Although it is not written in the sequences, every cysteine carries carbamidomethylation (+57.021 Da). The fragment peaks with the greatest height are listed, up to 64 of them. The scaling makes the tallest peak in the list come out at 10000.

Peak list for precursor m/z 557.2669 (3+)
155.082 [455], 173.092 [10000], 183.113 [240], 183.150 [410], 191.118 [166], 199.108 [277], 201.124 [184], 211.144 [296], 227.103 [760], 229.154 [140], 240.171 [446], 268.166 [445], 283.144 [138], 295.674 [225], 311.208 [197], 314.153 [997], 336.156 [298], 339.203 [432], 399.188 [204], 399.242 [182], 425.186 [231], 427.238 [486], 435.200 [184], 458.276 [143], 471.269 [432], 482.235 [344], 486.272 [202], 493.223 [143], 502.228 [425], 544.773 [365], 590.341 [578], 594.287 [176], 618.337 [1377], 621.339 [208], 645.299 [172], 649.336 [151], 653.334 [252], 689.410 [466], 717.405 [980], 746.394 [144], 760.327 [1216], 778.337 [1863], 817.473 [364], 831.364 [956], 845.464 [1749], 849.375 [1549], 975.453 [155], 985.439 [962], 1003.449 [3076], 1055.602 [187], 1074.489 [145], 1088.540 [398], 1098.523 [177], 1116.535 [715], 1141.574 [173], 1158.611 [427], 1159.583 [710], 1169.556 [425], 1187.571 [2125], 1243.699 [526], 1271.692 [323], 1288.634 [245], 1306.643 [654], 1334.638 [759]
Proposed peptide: EVDRYDAPGIAFYPG
Conf.: firm
Calculated mass: 1668.7784 Da
Precursor error: +0.3 ppm
Matched intensity: 67%
Bond coverage: 7 of 14
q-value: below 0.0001
Organism: Mus musculus
Fragment annotation:
y2	173.092
b9	1003.449
b11	1187.571
b6	778.337
b7	849.375
b6-H2O	760.327
b9-H2O	985.439
b7-H2O	831.364
b12	1334.638
b10	1116.535
a11	1159.583
a12	1306.643
y2-H2O	155.082
internal PGI	268.166
internal APGI	339.203
b9++	502.228
b11-H2O	1169.556
a10	1088.540
b4-H2O	482.235
y3	336.156
b7++	425.186
internal PGIAF	486.272
internal DRY	435.200
a2	201.124
b10-H2O	1098.523
b11++	594.287
b5-H2O	645.299
a9	975.453
internal PGIAFY	649.336
b9-H2O++	493.223

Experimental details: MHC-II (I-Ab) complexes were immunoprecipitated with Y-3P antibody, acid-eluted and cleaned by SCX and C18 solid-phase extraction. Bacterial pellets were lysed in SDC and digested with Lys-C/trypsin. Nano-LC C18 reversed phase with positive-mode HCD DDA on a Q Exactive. The peptides were not produced by a protease digestion step. For these measurements the instrument was Q Exactive.